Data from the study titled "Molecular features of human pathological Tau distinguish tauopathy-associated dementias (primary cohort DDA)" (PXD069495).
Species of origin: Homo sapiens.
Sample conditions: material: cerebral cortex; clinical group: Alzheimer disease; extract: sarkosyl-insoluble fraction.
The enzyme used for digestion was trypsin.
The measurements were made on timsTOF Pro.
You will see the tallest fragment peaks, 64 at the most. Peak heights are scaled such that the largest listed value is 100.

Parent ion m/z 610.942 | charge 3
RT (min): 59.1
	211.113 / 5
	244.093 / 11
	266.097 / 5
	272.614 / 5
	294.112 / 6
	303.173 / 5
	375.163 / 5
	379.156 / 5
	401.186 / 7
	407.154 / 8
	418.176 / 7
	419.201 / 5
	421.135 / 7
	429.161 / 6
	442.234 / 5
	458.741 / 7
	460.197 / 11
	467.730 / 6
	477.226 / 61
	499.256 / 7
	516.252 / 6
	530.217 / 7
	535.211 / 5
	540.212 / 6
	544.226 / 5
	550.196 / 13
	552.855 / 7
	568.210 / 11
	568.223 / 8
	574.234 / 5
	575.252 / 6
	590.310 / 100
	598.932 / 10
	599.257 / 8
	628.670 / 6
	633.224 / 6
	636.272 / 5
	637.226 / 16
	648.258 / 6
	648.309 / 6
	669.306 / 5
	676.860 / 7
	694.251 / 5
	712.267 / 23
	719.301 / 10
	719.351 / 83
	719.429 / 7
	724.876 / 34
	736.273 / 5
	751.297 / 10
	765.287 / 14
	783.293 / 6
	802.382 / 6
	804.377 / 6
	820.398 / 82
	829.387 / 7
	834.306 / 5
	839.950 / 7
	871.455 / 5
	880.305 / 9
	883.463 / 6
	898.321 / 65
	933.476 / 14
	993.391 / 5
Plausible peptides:
  M[Oxidation]TN[Deamidated]GFSGADLTEIC[Propionamide]QR: highly likely
Modifications: oxidation on M1, deamidation on N3 and propionamide on C14
Share of listed intensity explained: 68%
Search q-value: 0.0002
Protein's organism: Homo sapiens
Peak annotations: 590.310: y(4) | 719.351: y(5) | 820.398: y(6) | 898.321: b(9) | 477.226: y(3) | 712.267: b(7) | 637.226: b(6)-H2O | 933.476: y(7) | 765.287: b(8)-H2O | 550.196: b(5)-H2O | 244.093: internal GAD | 568.210: b(5) | 460.197: y(3)-NH3 | 719.301: b(8)-CH4SO | 880.305: b(9)-H2O | 407.154: internal N[Deamidated]GFS | 421.135: b(4) | 802.382: y(6)-H2O | 516.252: y(8)-NH3^2 | 783.293: b(8) | 540.212: a(5) | 648.258: b(7)-CH4SO | 993.391: b(10)-H2O | 694.251: b(7)-H2O | 303.173: y(2)